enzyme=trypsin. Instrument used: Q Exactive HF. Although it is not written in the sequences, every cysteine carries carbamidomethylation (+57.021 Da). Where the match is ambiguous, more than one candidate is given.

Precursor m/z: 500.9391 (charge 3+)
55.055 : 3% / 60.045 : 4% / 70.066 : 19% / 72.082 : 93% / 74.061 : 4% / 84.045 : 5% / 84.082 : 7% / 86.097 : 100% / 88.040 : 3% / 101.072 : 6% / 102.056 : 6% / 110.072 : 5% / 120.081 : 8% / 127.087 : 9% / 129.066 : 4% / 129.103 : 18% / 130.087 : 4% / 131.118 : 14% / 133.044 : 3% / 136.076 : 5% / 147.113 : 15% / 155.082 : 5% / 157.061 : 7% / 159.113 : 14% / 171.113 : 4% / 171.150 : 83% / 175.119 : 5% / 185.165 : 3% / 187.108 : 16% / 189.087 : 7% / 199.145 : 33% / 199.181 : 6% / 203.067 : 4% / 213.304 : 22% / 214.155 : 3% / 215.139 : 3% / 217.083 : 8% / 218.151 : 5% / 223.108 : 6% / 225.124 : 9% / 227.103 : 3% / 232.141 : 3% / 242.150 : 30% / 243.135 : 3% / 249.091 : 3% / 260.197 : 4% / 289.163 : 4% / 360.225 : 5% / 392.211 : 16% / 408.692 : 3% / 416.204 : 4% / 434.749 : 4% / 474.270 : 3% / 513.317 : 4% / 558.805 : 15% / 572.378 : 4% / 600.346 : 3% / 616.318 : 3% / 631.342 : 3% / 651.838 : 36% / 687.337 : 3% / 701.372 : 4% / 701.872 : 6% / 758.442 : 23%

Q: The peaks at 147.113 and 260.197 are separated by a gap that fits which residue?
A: For a gap of 113.084, the match is leucine or isoleucine (L/I), with residue mass 113.084.

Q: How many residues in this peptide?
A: Residue count: 14.

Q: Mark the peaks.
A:
m/z 86.10: immonium L/I
m/z 72.08: immonium V
m/z 171.15: a(2)
m/z 651.84: y(12)++
m/z 199.15: b(2)
m/z 242.15: internal QI
m/z 129.10: y(1)-H2O
m/z 147.11: y(1)
m/z 558.81: y(10)++
m/z 217.08: internal DT
m/z 189.09: internal DT-CO
m/z 84.08: immonium K-NH3
m/z 101.07: immonium Q
m/z 102.06: immonium E
m/z 701.87: y(13)++ isotope
m/z 84.05: immonium E-H2O
m/z 701.37: y(13)++
m/z 171.11: internal VA
m/z 74.06: y(1)++
m/z 260.20: y(2)
m/z 130.09: y(1)-NH3
m/z 631.34: y(6)
m/z 616.32: y(11)++
m/z 214.16: internal QI-CO
m/z 88.04: immonium D

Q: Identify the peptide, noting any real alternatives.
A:
  VVADTRLDGGEQIK (0.99)

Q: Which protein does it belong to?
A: Glutamine-dependent NAD(+) synthetase (CNAG_01912, J9VV24), residues 299 to 312.

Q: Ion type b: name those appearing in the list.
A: b2.

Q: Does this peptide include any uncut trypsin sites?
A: 1 left uncut: after R6.

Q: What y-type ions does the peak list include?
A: y1, y2, y6, y10, y11, y12 and y13.